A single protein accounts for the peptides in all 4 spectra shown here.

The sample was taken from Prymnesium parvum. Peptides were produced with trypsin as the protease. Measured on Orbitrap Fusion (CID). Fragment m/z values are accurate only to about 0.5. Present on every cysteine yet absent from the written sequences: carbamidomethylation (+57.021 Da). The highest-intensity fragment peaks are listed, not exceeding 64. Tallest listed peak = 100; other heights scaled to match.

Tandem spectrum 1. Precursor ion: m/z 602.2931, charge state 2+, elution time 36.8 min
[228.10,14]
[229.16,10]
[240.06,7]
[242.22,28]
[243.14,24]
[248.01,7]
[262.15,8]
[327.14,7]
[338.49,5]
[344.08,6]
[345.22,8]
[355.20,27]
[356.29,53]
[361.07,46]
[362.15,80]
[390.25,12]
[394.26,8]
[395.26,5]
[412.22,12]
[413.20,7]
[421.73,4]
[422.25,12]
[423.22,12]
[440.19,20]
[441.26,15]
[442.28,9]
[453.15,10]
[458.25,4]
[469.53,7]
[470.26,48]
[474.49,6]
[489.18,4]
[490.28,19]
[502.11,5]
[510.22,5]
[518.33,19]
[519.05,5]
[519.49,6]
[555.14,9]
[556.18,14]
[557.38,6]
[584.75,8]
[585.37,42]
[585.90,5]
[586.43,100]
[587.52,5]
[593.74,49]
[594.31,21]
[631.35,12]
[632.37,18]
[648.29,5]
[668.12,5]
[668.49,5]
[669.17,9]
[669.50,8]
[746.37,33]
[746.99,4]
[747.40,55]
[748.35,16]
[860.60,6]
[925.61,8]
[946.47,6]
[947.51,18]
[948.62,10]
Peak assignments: 240.06 b2-H2O; 262.15 y2; 327.14 b3-H2O; 345.22 b3; 390.25 y3; 440.19 b4-H2O; 458.25 b4; 518.33 y4; 555.14 b5-H2O; 556.18 b5-NH3; 631.35 y5; 746.37 y6; 946.47 y8
Plausible peptides:
#1 EQSIDLQQDK (near certain)

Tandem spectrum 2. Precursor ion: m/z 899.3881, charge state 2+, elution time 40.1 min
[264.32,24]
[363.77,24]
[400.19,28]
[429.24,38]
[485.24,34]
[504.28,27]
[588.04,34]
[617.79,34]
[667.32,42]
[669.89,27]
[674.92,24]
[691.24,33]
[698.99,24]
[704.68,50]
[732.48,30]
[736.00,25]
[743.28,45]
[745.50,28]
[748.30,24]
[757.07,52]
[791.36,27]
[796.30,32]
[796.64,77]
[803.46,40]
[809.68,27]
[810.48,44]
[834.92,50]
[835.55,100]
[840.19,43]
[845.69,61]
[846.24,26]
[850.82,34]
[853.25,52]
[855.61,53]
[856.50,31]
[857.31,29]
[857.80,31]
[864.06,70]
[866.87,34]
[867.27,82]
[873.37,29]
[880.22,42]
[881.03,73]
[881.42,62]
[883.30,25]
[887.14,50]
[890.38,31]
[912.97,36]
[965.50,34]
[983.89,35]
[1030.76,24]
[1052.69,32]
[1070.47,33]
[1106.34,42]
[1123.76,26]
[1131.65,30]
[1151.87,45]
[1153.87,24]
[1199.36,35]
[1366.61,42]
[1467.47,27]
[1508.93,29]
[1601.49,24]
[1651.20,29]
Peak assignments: 504.28 y4; 667.32 y5; 674.92 y12-H2O²⁺ or b7; 796.30 y6; 803.46 b8; 867.27 y7; 890.38 p-H2O²⁺; 1123.76 y9; 1131.65 b11; 1366.61 y12; 1467.47 y13
Plausible peptides:
#1 NTDTGGEQQAEYEEVK (near certain)

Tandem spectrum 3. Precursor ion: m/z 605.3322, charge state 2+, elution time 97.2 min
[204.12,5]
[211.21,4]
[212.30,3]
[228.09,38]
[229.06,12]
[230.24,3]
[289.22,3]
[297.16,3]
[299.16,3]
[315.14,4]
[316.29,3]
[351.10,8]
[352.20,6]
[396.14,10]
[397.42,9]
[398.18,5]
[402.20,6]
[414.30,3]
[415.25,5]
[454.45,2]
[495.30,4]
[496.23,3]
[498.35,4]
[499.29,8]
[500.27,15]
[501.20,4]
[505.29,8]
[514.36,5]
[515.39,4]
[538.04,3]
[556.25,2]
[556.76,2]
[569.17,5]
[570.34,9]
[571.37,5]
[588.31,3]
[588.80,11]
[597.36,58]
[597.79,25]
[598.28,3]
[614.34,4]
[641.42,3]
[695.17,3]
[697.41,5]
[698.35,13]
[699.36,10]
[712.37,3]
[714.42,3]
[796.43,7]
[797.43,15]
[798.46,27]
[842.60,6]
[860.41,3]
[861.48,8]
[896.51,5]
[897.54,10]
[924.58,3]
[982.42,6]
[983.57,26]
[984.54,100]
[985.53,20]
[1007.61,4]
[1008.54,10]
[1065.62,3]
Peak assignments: 204.12 y2; 228.09 b2; 297.16 b3-H2O; 315.14 b3; 351.10 y3; 396.14 b4-H2O; 414.30 b4; 495.30 b5-H2O; 498.35 y4; 569.17 y5; 641.42 b6; 697.41 y6; 712.37 b7; 796.43 y7; 982.42 y9
Plausible peptides:
#1 VQSVVQAFFGK (near certain)

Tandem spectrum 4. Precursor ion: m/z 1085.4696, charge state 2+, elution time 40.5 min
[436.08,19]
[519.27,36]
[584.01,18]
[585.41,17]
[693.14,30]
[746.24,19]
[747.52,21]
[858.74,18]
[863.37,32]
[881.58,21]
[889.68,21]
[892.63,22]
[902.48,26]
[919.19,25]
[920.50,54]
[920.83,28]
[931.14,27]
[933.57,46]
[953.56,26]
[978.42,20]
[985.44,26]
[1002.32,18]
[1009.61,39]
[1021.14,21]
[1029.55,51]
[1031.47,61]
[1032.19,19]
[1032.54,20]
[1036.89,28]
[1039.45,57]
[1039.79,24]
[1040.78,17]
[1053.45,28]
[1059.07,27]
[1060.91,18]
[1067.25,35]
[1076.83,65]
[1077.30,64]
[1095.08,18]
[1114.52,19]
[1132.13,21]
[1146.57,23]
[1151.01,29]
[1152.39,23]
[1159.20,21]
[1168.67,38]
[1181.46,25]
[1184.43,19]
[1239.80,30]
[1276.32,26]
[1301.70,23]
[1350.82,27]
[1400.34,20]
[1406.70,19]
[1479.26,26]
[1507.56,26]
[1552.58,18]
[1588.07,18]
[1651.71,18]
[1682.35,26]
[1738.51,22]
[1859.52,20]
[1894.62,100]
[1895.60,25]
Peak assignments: 519.27 y4; 747.52 y6; 920.50 y16²⁺; 985.44 b10-NH3; 1002.32 b10; 1039.45 y8; 1076.83 p-H2O²⁺; 1077.30 p-NH3²⁺; 1114.52 b11-NH3; 1168.67 y9; 1239.80 y10; 1552.58 b14; 1651.71 b15; 1738.51 y15; 1894.62 b17; 1895.60 b17 iso1
Plausible peptides:
#1 NTDTGGEQQAEYEEVKDEK (near certain)

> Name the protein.
Uncharacterized protein (AB1Y20_008912, A0AB34K312).

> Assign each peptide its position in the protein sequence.
EQSIDLQQDK (280-289), VQSVVQAFFGK (382-392), NTDTGGEQQAEYEEVK (639-654), NTDTGGEQQAEYEEVKDEK (639-657).

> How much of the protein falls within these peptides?
40 of 664 amino acid residues (6%).